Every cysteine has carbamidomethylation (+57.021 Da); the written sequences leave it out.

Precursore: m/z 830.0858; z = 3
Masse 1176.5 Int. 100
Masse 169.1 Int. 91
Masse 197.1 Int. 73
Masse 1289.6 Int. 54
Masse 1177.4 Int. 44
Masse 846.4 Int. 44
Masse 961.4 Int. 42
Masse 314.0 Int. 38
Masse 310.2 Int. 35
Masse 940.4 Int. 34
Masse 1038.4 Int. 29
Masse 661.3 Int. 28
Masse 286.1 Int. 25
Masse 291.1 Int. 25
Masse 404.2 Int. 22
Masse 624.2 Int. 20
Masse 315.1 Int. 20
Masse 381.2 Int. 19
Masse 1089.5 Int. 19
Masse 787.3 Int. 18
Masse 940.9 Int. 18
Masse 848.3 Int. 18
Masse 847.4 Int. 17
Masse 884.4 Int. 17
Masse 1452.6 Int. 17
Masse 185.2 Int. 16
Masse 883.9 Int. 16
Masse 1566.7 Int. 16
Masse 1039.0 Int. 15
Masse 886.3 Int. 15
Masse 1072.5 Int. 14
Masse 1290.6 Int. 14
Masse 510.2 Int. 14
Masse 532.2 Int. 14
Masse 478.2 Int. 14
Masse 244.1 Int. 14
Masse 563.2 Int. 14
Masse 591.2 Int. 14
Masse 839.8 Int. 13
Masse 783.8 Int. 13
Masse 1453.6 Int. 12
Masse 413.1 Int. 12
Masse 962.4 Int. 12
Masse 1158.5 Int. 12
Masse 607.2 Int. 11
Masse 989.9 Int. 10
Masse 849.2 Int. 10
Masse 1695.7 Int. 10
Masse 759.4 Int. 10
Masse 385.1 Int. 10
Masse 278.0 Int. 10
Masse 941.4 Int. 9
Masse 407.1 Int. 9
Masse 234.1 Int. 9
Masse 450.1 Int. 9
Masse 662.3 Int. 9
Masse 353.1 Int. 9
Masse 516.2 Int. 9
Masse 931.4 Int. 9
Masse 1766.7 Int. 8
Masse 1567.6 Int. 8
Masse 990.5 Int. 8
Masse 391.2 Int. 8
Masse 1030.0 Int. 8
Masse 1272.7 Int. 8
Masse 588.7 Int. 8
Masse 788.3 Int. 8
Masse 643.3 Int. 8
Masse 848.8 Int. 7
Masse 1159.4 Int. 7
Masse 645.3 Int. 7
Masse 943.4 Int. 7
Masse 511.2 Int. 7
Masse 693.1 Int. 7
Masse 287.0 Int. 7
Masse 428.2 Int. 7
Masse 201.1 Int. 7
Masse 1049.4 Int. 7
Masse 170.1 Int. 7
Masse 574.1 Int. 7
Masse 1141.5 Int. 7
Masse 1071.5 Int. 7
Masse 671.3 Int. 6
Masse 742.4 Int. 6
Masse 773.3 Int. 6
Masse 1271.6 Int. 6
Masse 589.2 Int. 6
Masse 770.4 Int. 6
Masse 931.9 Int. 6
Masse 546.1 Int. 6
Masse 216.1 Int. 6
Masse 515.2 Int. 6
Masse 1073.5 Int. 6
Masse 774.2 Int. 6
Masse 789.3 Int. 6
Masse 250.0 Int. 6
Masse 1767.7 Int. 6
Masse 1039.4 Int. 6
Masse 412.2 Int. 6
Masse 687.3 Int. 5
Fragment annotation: nothing assigned
Peptide call: unidentified
Precursor neutral mass: 2487.236 Da

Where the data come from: The digest was prepared with trypsin. The spectra were recorded with HCD fragmentation. Expect fragment mass errors of up to 0.5 m/z.